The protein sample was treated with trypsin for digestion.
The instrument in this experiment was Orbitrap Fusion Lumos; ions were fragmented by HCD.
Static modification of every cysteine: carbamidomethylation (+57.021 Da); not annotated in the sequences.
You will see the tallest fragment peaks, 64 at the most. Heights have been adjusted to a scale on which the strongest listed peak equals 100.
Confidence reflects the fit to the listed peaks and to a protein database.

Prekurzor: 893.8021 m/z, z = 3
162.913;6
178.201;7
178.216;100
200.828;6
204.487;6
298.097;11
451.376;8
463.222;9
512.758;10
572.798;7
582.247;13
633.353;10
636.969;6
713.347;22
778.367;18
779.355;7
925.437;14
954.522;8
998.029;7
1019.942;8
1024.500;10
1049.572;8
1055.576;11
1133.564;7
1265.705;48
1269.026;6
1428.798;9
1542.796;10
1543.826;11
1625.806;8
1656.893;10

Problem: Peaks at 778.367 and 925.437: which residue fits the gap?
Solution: For a gap of 147.070, the match is phenylalanine (F), with residue mass 147.068.

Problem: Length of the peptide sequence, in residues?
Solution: 22 amino acid residues.

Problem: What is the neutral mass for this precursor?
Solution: With 1.00728 as the proton mass, (m/z − 1.00728) × 3 = 2678.384 Da.

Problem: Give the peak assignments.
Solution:
* 713.347 = y5
* 954.522 = y7 +LK
* 1055.576 = y8 +T
* 1265.705 = y10 +PL
* 633.353 = y10^2
* 1428.798 = y11 +Y
* 1542.796 = y12 +N
* 1049.572 = y17^2
* 298.097 = b2 +HC
* 582.247 = b5 +GNI
* 778.367 = b7 +PV
* 925.437 = b8 +F
* 463.222 = b8^2
* 1024.500 = b9 +V
* 512.758 = b9^2

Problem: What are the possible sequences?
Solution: HCGNIPVFVINYPLTLKPFYMR
P(correct): 0.99

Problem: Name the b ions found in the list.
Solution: b2, b5, b7, b8 and b9.

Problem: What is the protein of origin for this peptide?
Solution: Asparaginyl-tRNA synthetase (NARS2, Q96I59), residues 358 to 379.

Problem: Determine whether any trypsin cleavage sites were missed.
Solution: None were missed.

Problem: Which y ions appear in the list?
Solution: y5, y7, y8, y10, y11, y12 and y17.